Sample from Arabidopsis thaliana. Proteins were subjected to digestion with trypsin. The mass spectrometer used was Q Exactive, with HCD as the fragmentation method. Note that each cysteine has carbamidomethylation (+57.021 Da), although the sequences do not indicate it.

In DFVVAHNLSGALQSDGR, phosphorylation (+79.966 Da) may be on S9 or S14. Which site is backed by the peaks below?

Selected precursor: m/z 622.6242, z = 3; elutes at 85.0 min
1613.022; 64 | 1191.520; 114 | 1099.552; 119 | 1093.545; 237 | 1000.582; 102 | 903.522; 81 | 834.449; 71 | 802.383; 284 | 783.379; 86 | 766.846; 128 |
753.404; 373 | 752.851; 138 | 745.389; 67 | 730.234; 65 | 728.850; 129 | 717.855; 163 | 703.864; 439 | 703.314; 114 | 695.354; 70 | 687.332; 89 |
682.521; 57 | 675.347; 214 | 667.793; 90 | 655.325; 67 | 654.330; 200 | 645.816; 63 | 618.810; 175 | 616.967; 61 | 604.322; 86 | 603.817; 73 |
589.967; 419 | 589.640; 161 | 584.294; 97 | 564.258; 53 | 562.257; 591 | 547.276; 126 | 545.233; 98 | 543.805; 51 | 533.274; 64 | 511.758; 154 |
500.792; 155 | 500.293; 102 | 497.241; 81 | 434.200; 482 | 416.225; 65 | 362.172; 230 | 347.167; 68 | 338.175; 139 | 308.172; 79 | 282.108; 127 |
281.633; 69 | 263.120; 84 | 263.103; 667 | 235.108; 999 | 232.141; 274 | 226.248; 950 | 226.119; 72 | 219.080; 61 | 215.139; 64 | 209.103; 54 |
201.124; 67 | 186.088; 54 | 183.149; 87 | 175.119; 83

Agreement with y4 at 434.200, y5 at 562.257 and y6 at 675.347 is found for S9 but not for S14. The residue carrying it is S9: DFVVAHNLS(+79.97)GALQSDGR.

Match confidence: secure
Peak assignments:
* 235.108 = a2
* 263.103 = b2
* 562.257 = y5
* 434.200 = y4
* 703.864 = y14-H3PO4++
* 589.967 = parent-H3PO4+++
* 802.383 = y15++
* 232.141 = y2
* 1093.545 = b11-H3PO4
* 362.172 = b3
* 675.347 = y6
* 654.330 = y13-H3PO4++
* 618.810 = y12-H3PO4++
* 511.758 = b10-H3PO4++
* 338.175 = y6++
* 752.851 = y14++
* 547.276 = b11-H3PO4++
* 1099.552 = y11-H3PO4
* 1191.520 = b11
* 703.314 = y13++
* 545.233 = y5-NH3
* 667.793 = y12++
* 604.322 = b12-H3PO4++ 13C
* 783.379 = b7
* 175.119 = y1
* 308.172 = internal VAH
* 603.817 = b12-H3PO4++
* 281.633 = y5++
* 347.167 = y3
* 209.103 = internal AH